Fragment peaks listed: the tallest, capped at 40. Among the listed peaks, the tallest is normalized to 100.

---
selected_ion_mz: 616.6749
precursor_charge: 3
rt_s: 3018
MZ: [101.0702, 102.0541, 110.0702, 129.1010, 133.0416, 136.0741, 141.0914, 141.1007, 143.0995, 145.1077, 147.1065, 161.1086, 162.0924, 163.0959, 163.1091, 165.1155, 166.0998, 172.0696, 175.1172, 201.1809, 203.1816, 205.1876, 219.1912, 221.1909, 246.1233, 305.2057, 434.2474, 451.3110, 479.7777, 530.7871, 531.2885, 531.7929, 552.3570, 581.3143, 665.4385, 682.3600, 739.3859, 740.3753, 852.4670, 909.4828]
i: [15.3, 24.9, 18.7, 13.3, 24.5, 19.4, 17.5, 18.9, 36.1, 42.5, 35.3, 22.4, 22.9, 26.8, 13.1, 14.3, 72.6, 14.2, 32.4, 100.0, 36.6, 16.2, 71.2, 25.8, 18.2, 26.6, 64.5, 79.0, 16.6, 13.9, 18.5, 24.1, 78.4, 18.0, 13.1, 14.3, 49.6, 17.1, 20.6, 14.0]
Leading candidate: (itraq8)-EFTGLGNC(cam)LTK(itraq8)
Est. probability: 0.99
Competing matches: -
Monoisotopic mass: 1847.0072 Da | Precursor mass error: -2.4 ppm | Explained intensity: 35% | Cleavages seen: 9 of 10 | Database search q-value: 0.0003 | Measured neutral mass: 1847.003 Da | Residues the ladder does not order: N7-C8
Explained peaks: 451.3110 is y1, 552.3570 is y2, 434.2474 is b1, 739.3859 is b4, 305.2057 is tag ion, 102.0541 is Imm-E, 133.0416 is Imm-C(cam), 852.4670 is b5, 581.3143 is b2, 682.3600 is b3, 909.4828 is b6, 665.4385 is y3

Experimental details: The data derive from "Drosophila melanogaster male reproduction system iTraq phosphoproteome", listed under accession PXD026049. Sampled organism(s): Drosophila melanogaster. The protease used was trypsin. Measured on Q Exactive HF (HCD).